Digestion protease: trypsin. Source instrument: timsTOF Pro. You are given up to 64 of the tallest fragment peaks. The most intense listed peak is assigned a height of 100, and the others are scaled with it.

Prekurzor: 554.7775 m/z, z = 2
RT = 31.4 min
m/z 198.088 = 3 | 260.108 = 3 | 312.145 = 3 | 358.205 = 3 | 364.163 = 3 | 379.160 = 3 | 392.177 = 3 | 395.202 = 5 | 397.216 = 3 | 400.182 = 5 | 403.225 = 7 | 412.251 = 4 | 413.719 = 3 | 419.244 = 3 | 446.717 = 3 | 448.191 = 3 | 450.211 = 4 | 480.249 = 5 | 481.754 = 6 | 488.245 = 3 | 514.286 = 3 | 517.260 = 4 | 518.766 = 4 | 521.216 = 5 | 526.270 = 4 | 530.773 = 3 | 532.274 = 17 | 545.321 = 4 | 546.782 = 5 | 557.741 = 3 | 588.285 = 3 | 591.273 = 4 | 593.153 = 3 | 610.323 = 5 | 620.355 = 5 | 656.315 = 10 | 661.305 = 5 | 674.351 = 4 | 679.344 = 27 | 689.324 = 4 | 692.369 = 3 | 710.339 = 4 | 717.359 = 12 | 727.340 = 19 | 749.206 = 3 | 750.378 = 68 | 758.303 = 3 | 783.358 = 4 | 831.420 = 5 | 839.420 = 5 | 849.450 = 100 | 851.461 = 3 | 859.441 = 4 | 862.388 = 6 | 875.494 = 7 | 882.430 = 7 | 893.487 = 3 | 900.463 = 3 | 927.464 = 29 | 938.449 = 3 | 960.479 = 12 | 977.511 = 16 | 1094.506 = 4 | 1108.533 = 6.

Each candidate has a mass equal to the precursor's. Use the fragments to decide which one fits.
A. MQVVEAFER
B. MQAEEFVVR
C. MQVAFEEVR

Option C. Tally of matched b and y ions: 4 for A, 3 for B and 6 for C.

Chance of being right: 0.99
Labelled peaks: 260.11: b2; 480.25: y8-H2O 2+; 532.27: y4; 679.34: y5; 750.38: y6; 849.45: y7; 960.48: y8-NH3; 977.51: y8